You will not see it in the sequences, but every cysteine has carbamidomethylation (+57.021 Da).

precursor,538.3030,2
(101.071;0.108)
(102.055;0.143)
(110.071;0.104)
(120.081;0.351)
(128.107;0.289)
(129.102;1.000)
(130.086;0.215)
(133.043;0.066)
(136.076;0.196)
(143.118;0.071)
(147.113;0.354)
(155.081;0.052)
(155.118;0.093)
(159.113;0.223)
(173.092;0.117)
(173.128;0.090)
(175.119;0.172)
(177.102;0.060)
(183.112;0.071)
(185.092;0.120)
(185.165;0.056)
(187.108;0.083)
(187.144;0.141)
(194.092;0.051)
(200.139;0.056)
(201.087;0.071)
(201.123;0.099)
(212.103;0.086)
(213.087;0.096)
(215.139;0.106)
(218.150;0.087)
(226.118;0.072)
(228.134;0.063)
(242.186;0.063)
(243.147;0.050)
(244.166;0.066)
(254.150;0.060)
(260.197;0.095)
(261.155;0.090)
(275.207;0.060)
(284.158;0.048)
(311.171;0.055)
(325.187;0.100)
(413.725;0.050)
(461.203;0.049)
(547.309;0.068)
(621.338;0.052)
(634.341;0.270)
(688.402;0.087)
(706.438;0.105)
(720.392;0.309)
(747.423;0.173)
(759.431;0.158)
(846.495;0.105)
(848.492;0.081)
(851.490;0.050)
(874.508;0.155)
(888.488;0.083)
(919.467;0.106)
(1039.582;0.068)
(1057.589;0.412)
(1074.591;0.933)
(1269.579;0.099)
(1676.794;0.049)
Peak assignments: 147.11 y1+ | 218.15 y2+ | 547.31 y5+ | 634.34 y6+ | 747.42 y7+ | 846.50 y8+ | 129.10 y1-H2O+ | 130.09 y1-NH3+ | 200.14 y2-H2O+ | 201.12 y2-NH3+ | 212.10 b2-H2O+ | 213.09 b2-NH3+ | 311.17 b3-H2O+ | 101.07 a1+ | 102.06 imm. E
Proposed peptide: QTVLSSLEAK
Reliability: near certain
Modifications: none
Calculated mass: 1074.5921 Da
Precursor error: -0.6 ppm
Share of listed intensity explained: 32%
Measured neutral mass: 1074.591 Da
Residues whose order the peaks leave open: Q1-T2, S6-E8

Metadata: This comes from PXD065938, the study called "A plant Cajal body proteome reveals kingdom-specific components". This one is from Nicotiana benthamiana. The proteins had been digested by trypsin. Processing: isotope clusters collapsed and converted to charge 1; other peaks left as measured.